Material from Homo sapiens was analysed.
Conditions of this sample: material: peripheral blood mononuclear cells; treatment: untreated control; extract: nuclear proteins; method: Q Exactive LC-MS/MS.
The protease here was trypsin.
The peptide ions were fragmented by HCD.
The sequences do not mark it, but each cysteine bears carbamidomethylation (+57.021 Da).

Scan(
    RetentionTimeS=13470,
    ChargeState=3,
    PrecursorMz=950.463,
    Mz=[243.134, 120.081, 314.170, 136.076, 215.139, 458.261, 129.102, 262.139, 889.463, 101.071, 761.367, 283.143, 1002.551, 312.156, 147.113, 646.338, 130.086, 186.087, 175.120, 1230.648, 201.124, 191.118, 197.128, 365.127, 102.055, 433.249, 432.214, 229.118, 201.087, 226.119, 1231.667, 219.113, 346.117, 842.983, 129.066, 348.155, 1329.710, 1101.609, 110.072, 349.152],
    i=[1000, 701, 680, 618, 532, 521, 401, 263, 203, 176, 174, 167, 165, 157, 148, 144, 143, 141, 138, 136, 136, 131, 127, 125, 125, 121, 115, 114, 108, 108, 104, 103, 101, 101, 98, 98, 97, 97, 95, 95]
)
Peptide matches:
#1 LEAFYGQCFGAEFVEVIKDSTPVDK	very high
Modified residues: only the fixed ones | Molecular formula: C130H193N29O41S | Monoisotopic mass: 2848.3629 Da | Bonds covered: 12 of 24 | Source protein: Dedicator of cytokinesis protein 8 (DOCK8, Q8NF50) | Residues: 1829-1853 | Precursor neutral mass: 2848.367 Da | Residues the ladder does not order: L1-E2, F4-F13, S20-T21, P22-V23
Peaks accounted for: 147.113 is y1; 262.139 is y2; 458.261 is y4; 646.338 is y6; 761.367 is y7; 889.463 is y8; 1002.551 is y9; 1101.609 is y10; 1230.648 is y11; 1329.710 is y12; 243.134 is b2; 314.170 is b3; 129.102 is y1-H2O; 130.086 is y1-NH3; 215.139 is a2; 129.066 is int. GA; 186.087 is int. GQ; 191.118 is int. AF-CO; 197.128 is int. PV; 201.087 is int. EA; 201.124 is int. VE-CO; 219.113 is int. AF; 229.118 is int. VE; 312.156 is int. PVD; 346.117 is int. GQC; 348.155 is int. EAF; 349.152 is int. YGQ; 365.127 is int. CFG; 101.071 is imm. Q; 102.055 is imm. E; 120.081 is imm. F; 136.076 is imm. Y